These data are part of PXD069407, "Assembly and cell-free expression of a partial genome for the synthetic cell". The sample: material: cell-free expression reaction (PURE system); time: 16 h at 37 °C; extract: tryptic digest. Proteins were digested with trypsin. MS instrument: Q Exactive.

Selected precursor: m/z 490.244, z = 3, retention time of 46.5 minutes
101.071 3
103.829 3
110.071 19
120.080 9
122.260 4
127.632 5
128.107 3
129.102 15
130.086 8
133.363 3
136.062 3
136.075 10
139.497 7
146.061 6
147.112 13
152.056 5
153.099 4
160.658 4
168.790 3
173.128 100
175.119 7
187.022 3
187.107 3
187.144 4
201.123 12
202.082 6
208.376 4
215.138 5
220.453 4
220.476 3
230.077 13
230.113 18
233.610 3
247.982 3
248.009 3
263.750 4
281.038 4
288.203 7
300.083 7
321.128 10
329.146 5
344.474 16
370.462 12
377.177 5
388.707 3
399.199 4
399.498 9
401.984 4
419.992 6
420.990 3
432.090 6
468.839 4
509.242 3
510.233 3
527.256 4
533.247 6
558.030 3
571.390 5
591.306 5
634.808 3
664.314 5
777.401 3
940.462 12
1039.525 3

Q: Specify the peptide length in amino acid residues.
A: The peptide is 12 residues long.

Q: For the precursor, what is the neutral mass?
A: Using (m/z − 1.00728) × 3, the mass is 1467.710 Da.

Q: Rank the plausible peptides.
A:
- SLNDVYLHQHDK (prob. 99%)

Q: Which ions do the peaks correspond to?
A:
* 101.071 = immonium Q
* 110.071 = immonium H
* 129.102 = y1-H2O
* 130.086 = y1-NH3
* 136.075 = immonium Y
* 147.112 = y1
* 173.128 = a2
* 201.123 = b2
* 202.082 = int. ND-CO
* 230.077 = int. ND
* 329.146 = int. NDV
* 399.199 = y3
* 509.242 = y4-H2O
* 510.233 = y4-NH3
* 527.256 = y4
* 634.808 = y10^2+
* 664.314 = y5
* 777.401 = y6
* 940.462 = y7
* 1039.525 = y8

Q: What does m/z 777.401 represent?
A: m/z 777.401 corresponds to y6, i.e. the last 6 residues (LHQHDK), charge 1+.

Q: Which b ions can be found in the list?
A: b2.

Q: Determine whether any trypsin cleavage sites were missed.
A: No missed sites.

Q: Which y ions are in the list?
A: y1, y3, y4, y5, y6, y7, y8 and y10.